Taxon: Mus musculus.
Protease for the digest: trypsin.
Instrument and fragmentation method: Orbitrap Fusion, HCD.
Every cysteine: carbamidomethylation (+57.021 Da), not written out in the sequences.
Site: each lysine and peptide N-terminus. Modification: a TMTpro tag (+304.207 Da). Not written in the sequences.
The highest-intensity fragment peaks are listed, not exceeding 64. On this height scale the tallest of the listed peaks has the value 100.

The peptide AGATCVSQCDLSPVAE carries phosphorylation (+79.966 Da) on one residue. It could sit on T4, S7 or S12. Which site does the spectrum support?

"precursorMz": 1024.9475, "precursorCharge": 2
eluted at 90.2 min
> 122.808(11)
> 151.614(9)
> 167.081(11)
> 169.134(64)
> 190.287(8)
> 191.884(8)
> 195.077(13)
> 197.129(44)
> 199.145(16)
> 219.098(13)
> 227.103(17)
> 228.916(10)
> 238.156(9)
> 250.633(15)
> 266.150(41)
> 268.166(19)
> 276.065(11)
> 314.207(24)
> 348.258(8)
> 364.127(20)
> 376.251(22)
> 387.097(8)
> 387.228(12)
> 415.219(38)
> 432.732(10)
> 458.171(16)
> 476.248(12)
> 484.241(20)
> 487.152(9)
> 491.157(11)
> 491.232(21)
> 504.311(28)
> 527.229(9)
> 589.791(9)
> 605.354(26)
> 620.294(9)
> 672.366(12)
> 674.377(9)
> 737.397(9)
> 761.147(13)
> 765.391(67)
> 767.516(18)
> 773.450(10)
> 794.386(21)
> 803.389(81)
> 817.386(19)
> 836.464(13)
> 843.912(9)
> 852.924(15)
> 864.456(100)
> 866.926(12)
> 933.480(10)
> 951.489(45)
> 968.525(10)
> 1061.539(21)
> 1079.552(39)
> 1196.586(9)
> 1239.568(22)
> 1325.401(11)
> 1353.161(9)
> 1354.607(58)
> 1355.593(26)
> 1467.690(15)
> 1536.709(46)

Agreement with b7 at 951.489, b8 at 1079.552 and b10 at 1354.607 is found for S12 but not for S7. What is seen for b5 at 765.391, b6 at 864.456 and b10 at 1354.607 fits S12 and does not fit T4. Assigned site S12: AGATCVSQCDLS[Phospho]PVAE.

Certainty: 99%
Interpreted peaks:
m/z 169.134: internal PV-28
m/z 197.129: internal PV
m/z 219.098: y2
m/z 268.166: internal PVA
m/z 276.065: internal CD
m/z 348.258: a1
m/z 364.127: internal S[Phospho]PV
m/z 376.251: b1
m/z 415.219: y4
m/z 484.241: y5-98
m/z 491.157: internal SQCD
m/z 504.311: b3
m/z 605.354: b4
m/z 737.397: a5
m/z 765.391: b5
m/z 836.464: a6
m/z 864.456: b6
m/z 933.480: b7-18
m/z 951.489: b7
m/z 1061.539: b8-18
m/z 1079.552: b8
m/z 1239.568: b9
m/z 1354.607: b10
m/z 1467.690: b11
m/z 1536.709: b12-98